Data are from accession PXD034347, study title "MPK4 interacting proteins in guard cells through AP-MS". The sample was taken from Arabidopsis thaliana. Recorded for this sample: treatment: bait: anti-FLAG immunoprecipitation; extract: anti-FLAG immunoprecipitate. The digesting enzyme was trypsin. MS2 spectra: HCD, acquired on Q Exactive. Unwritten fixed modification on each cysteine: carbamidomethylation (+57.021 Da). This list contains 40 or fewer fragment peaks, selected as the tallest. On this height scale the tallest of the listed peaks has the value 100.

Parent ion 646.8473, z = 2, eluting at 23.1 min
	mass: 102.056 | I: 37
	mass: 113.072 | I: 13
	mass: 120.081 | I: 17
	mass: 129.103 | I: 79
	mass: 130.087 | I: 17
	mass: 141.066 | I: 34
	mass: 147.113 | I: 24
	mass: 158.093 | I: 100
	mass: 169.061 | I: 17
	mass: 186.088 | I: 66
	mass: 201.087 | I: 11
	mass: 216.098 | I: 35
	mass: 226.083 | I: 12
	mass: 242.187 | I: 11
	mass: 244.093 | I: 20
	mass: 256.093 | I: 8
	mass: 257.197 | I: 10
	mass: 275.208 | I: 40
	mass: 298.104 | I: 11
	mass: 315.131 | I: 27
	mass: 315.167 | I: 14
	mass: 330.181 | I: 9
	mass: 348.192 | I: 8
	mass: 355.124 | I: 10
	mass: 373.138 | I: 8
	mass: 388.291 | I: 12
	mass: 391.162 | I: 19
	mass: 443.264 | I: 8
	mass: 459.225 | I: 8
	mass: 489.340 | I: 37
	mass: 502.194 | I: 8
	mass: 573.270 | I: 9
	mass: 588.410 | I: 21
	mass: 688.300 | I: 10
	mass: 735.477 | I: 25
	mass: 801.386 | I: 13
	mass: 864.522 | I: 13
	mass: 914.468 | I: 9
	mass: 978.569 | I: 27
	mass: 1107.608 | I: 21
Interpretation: NAENEFVTIKK - firm
Modified residues: none | Monoisotopic mass: 1291.6772 Da | Precursor mass error: +2.2 ppm | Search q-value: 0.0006 | Protein: Keratin, type II cytoskeletal 1 (KRT1, P04264) | Species: Homo sapiens | Observed mass: 1291.680 Da | Termini: one end was not made by the enzyme | Order taken from the database: N1-A2
Ion assignments: 102.056 imm E; 120.081 imm F; 129.103 y1-H2O+; 130.087 y1-NH3+; 147.113 y1+; 158.093 a2+; 169.061 b2-NH3+; 186.088 b2+; 201.087 AE internal; 216.098 EN-CO internal; 226.083 EN-H2O internal; 242.187 IK internal; 244.093 EN internal; 257.197 y2-H2O+; 275.208 y2+; 298.104 b3-NH3+; 315.131 b3+; 330.181 FVT-H2O internal; 348.192 FVT internal; 355.124 ENE-H2O internal; 373.138 ENE internal; 388.291 y3+; 391.162 NEF internal; 489.340 y4+; 588.410 y5+; 735.477 y6+; 864.522 y7+; 978.569 y8+; 1107.608 y9+